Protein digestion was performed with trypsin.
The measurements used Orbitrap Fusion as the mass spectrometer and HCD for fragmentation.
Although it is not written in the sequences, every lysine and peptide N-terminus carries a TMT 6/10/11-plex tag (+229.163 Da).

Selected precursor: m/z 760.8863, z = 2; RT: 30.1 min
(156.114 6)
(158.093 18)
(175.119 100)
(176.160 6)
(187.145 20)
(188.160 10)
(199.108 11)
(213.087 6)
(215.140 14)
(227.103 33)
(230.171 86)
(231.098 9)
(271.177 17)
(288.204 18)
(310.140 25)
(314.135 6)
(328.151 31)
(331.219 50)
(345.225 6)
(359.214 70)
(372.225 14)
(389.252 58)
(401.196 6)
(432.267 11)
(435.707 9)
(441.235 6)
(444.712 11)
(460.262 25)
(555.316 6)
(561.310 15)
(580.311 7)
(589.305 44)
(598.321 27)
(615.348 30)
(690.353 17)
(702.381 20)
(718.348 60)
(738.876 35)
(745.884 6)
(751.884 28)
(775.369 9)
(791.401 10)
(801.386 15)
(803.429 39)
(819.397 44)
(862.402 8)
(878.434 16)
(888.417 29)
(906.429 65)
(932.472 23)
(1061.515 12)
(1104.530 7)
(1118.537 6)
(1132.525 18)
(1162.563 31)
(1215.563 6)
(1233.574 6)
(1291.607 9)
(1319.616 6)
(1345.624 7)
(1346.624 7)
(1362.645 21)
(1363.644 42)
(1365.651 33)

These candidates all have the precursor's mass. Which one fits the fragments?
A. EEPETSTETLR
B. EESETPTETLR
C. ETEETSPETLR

Option C.

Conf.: 99%
Peak assignments: {"y1-17": 158.093, "y1": 175.119, "internal-TL-28": 187.145, "internal-PE-28": 199.108, "internal-TE-18": 213.087, "internal-TL": 215.140, "internal-PE": 227.103, "intact tag": 230.171, "internal-TE": 231.098, "y2-17": 271.177, "y2": 288.204, "internal-PET-18": 310.140, "internal-SPE": 314.135, "internal-PET": 328.151, "a1": 331.219, "b1": 359.214, "y3-17": 372.225, "y3": 389.252, "a2": 432.267, "internal-PETL": 441.235, "b2": 460.262, "a3": 561.310, "b3": 589.305, "y5-17": 598.321, "y5": 615.348, "a4": 690.353, "y6": 702.381, "b4": 718.348, "prec-18(2+)": 751.884, "a5": 791.401, "b5-18": 801.386, "y7": 803.429, "b5": 819.397, "a6": 878.434, "b6-18": 888.417, "b6": 906.429, "y8": 932.472, "y9": 1061.515, "a8": 1104.530, "b8": 1132.525, "y10": 1162.563, "b9-18": 1215.563, "b9": 1233.574}